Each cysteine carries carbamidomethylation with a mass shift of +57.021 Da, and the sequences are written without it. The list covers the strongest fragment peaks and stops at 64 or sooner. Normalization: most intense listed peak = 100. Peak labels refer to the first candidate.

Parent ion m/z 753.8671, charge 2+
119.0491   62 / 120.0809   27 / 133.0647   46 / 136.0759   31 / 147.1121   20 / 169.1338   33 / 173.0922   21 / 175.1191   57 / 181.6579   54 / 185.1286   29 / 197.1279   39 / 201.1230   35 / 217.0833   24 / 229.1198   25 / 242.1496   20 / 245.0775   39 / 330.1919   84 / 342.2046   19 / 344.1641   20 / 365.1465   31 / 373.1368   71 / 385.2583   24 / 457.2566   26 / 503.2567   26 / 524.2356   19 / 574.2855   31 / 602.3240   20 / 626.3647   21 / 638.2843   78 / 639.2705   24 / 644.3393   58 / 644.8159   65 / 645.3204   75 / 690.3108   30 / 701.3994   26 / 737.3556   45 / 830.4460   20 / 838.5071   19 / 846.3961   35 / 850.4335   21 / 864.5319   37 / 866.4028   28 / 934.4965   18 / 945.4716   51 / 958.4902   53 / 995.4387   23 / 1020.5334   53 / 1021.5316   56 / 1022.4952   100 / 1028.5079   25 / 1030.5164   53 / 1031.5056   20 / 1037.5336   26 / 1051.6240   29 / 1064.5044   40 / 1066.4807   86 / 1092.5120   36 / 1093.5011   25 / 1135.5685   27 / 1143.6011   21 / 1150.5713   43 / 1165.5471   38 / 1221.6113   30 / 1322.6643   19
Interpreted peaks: 120.0809 (imm F), 175.1191 (y1), 344.1641 (y3-NH3), 503.2567 (y5), 602.3240 (y6), 644.8159 (y12(2+)), 645.3204 (y12(2+)+i), 701.3994 (y7), 830.4460 (y8), 945.4716 (y9), 1028.5079 (y10-CH4SO), 1092.5120 (y10)
Best candidate: FAPVM(+15.99)DEVVAAADR (confidence 0.90)
Modifications: oxidation on M5 | Formula: C65H103N17O22S | Bonds covered: 8 of 13 | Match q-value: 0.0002 | Taxon: Mycobacterium tuberculosis | Residues whose order the peaks leave open: F1-A2, P3-V4, A10-D13

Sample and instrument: Sampled organism(s): Mycobacterium tuberculosis H37Rv. The proteins underwent trypsin digestion. Instrument = Orbitrap Eclipse.